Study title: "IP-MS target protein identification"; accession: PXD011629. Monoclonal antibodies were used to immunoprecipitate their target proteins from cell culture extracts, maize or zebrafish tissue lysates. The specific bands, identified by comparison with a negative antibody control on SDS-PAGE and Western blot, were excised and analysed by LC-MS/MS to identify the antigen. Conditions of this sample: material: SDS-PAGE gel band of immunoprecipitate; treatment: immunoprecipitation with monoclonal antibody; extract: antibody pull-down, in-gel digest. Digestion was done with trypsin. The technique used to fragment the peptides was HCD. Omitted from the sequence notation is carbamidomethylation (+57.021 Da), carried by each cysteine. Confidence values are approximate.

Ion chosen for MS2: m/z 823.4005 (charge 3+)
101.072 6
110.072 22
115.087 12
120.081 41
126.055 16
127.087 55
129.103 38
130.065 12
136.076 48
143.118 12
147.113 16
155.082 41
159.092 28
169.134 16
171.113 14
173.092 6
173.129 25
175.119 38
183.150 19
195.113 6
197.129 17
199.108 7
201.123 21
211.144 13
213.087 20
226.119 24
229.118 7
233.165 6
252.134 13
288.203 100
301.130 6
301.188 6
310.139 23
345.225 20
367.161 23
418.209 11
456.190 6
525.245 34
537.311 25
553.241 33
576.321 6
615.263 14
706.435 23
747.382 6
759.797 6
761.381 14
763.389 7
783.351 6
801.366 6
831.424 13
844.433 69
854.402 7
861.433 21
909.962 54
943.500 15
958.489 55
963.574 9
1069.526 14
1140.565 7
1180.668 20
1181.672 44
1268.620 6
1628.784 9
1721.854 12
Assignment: GPPDWPPPWGIQAHTAEEVDLR - 99%
Modified residues: none
Chemical formula: C113H162N30O33
Theoretical neutral mass: 2467.1921 Da
Bonds covered: 12 of 21
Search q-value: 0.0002
Measured neutral mass: 2467.180 Da
Annotated peaks:
101.072 6 immonium Q
110.072 22 immonium H
115.087 12 ?
120.081 41 ?
126.055 16 ?
127.087 55 a2
129.103 38 ?
130.065 12 ?
136.076 48 ?
143.118 12 int GI-CO
147.113 16 ?
155.082 41 b2
159.092 28 immonium W
169.134 16 ?
171.113 14 int GI
173.092 6 int TA
173.129 25 ?
175.119 38 y1
183.150 19 ?
195.113 6 int PP
197.129 17 ?
199.108 7 ?
201.123 21 int EV-CO
211.144 13 ?
213.087 20 int PD
226.119 24 ?
229.118 7 int EV
233.165 6 ?
252.134 13 b3
288.203 100 y2
301.130 6 ?
301.188 6 ?
310.139 23 int PPD
345.225 20 ?
367.161 23 b4
418.209 11 ?
456.190 6 ?
525.245 34 a5
537.311 25 ?
553.241 33 b5
576.321 6 ?
615.263 14 ?
706.435 23 ?
747.382 6 ?
759.797 6 ?
761.381 14 ?
763.389 7 ?
783.351 6 ?
801.366 6 ?
831.424 13 y7
844.433 69 ?
854.402 7 ?
861.433 21 y15 2+
909.962 54 y16 2+
943.500 15 ?
958.489 55 y17 2+
963.574 9 ?
1069.526 14 y9
1140.565 7 y10
1180.668 20 ?
1181.672 44 ?
1268.620 6 y11
1628.784 9 ?
1721.854 12 y15